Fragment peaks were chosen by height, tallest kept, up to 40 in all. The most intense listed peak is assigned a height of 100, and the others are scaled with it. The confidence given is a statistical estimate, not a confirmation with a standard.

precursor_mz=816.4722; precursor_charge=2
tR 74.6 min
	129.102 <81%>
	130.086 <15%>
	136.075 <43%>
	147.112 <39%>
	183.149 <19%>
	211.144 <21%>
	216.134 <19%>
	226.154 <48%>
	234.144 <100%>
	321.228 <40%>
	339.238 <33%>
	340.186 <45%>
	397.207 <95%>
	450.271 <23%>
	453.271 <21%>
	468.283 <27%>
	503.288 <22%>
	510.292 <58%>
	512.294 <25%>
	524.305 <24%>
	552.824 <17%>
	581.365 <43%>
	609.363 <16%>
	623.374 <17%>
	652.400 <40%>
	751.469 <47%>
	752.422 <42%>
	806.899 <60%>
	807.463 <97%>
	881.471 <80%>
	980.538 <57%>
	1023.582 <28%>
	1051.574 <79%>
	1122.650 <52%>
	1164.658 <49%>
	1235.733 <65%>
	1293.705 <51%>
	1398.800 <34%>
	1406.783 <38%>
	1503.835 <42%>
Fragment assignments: 147.112: y1 | 234.144: y2 | 397.207: y3 | 510.292: y4 | 609.363: y5 | 881.471: y8 | 980.538: y9 | 1051.574: y10 | 1164.658: y11 | 1293.705: y12 | 1406.783: y13 | 1503.835: y14 | 752.422: y14(2+) | 226.154: b2 | 339.238: b3 | 468.283: b4 | 581.365: b5 | 652.400: b6 | 751.469: b7 | 1023.582: b10 | 512.294: b10(2+) | 1122.650: b11 | 1235.733: b12 | 1398.800: b13 | 129.102: y1-18 | 130.086: y1-17 | 216.134: y2-18 | 321.228: b3-18 | 450.271: b4-18 | 503.288: b10-18(2+) | 552.824: b11-18(2+) | 807.463: precursor-18(2+) | 183.149: int. PL-28 | 211.144: int. PL | 340.186: int. PLE | 453.271: int. PLEL | 524.305: int. PLELA | 623.374: int. PLELAV | 136.075: immonium Y
Suggested sequence: KPLELAVGNTVLYSK
Est. probability: 0.99
Chemical formula: C75H126N18O22
Theoretical neutral mass: 1630.9294 Da
Error: +0.3 ppm
Explained intensity: 97%
Bonds covered: 12 of 14
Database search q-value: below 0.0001
Protein: 20 kDa chaperonin, chloroplastic (AXG93_1040s1240, A0A176VF36)
Protein positions: 212-226
Protein's organism: Marchantia polymorpha
Neutral mass: 1630.930 Da

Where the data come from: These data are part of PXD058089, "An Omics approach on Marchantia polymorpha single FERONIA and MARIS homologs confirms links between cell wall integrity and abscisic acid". Organism: Marchantia polymorpha. Conditions of this sample: run type: fraction series; material: thallus with rhizoids; pooled conditions: Tak-1, Tak-2, Mpfer-1, Mpmri-1; extract: strong cation exchange fractionation; fraction: SCX fraction 8. The sample was digested using trypsin. The peptide ions were fragmented by HCD; the mass spectrometer was Q Exactive Plus.